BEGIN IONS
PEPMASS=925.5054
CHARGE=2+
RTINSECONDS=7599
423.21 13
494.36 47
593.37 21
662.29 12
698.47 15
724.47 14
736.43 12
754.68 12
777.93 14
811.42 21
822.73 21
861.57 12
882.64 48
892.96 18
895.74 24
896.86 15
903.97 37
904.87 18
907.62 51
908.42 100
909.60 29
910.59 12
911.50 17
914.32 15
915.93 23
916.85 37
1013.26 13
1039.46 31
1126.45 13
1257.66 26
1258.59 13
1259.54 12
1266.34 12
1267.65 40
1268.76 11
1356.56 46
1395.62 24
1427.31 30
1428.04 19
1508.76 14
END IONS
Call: VIELQDLDSLMVALYK
Estimated confidence: firm
Not ruled out: n/a
Monoisotopic mass: 1848.9907 Da
Error: +3.0 ppm
Share of listed intensity explained: 55%
Backbone bonds with an ion: 9 of 15
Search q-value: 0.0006
Taxon: Saccharomyces cerevisiae
Fragment ions: 423.21 is y(3)+, 494.36 is y(4)+, 593.37 is y(5)+, 698.47 is b(6)+ or y(12)++, 724.47 is y(6)+, 811.42 is b(7)+, 908.42 is b(8)-H2O+, 909.60 is b(8)-H2O+ iso1, 916.85 is parent-H2O++, 1013.26 is b(9)+, 1039.46 is y(9)+, 1126.45 is b(10)+, 1257.66 is b(11)+, 1258.59 is b(11)+ iso1, 1267.65 is y(11)+, 1268.76 is y(11)+ iso1, 1356.56 is b(12)+, 1395.62 is y(12)+, 1508.76 is y(13)+

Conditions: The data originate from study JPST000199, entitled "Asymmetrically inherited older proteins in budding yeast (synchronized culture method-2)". Origin (species): Saccharomyces cerevisiae. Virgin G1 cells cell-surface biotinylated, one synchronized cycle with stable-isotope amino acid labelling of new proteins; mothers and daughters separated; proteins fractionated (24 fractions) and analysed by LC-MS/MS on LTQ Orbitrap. Conditions of this sample: run type: fraction series; material: daughter cells; time: one synchronized cell cycle from virgin G1 cells; fraction: 2. Cleavage enzyme: trypsin. Instrument = LTQ Orbitrap. The fragment scans are low resolution (about ±0.5 m/z).